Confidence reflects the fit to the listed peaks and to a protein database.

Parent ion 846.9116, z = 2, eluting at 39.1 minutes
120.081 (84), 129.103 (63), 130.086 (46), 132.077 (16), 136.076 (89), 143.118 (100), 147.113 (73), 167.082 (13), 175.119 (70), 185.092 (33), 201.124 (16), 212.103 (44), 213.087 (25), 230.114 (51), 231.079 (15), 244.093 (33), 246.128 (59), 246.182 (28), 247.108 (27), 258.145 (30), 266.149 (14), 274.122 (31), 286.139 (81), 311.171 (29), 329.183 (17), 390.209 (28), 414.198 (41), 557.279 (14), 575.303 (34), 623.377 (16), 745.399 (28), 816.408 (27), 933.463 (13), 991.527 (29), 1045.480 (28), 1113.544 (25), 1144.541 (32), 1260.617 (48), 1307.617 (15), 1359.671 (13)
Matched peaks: 147.113 [y1], 575.303 [y5], 286.139 [b2], 414.198 [b3], 129.103 [y1-H2O], 130.086 [y1-NH3], 143.118 [a1], 258.145 [a2], 244.093 [int. GAD], 136.076 [imm. Y]
Sequence: [Carbamidomethyl]-IDQYQGADAVGLEEK, low
Observed mass: 1691.809 Da

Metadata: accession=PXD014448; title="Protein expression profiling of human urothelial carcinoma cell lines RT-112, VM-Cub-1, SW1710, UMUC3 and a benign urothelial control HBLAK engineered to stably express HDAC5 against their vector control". Sample source (organism): Homo sapiens. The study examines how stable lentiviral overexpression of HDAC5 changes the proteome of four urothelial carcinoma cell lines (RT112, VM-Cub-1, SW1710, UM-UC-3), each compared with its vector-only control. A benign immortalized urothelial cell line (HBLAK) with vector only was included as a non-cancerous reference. Experimental condition: strain: UM-UC-3; material: cultured cells; genotype: HDAC5 overexpression (lentiviral); health: urothelial carcinoma; medium: DMEM GlutaMAX with 10% fetal calf serum. Protease: trypsin. Mass spectrometer: Q Exactive. Fragmentation method: HCD.